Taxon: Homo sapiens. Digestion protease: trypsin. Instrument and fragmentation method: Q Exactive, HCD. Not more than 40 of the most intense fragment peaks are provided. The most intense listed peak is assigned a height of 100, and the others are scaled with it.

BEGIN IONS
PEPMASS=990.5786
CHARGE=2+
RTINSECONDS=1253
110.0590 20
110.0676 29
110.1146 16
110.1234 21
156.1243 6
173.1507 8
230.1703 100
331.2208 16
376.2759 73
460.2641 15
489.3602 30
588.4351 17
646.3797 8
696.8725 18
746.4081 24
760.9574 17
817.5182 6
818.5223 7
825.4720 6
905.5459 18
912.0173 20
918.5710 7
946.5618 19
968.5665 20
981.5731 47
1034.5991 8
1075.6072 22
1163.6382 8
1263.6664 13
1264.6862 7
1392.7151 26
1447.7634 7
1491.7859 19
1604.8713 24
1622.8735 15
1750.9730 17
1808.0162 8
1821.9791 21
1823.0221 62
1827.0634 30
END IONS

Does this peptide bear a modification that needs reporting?
Yes. Reportable: a TMT 6/10/11-plex tag on the N-terminus, a TMT 6/10/11-plex tag on K3 and a TMT 6/10/11-plex tag on K11.

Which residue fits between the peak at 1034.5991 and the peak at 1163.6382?
Subtraction gives 129.0391, which matches the residue mass of glutamate (E) (129.0426).

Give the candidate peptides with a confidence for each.
#1 [TMT6plex]-TEK[TMT6plex]EESTEVLK[TMT6plex]: 0.99

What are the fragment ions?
{"y(1) +K[TMT6plex]": 376.2759, "y(2) +L": 489.3602, "y(3) +V": 588.4351, "y(5) +TE": 818.5223, "y(6) +S": 905.5459, "y(7) +E": 1034.5991, "y(8) +E": 1163.6382, "y(9)++ +K[TMT6plex]": 760.9574, "y(10)++ +E": 825.4720, "b(1) +[TMT6plex]-T": 331.2208, "b(2) +E": 460.2641, "b(3) +K[TMT6plex]": 817.5182, "b(4) +E": 946.5618, "b(5) +E": 1075.6072, "b(7) +ST": 1263.6664, "b(8) +E": 1392.7151, "b(8)++": 696.8725, "b(9) +V": 1491.7859, "b(9)++": 746.4081, "b(10) +L": 1604.8713, "a(4)": 918.5710, "precursor-H2O++": 981.5731, "intact tag": 230.1703}

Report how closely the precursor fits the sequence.
With a calculated m/z of 990.5770, the error comes to +1.6 ppm.

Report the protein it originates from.
Calpastatin (CAST, P20810), residues 251 to 261.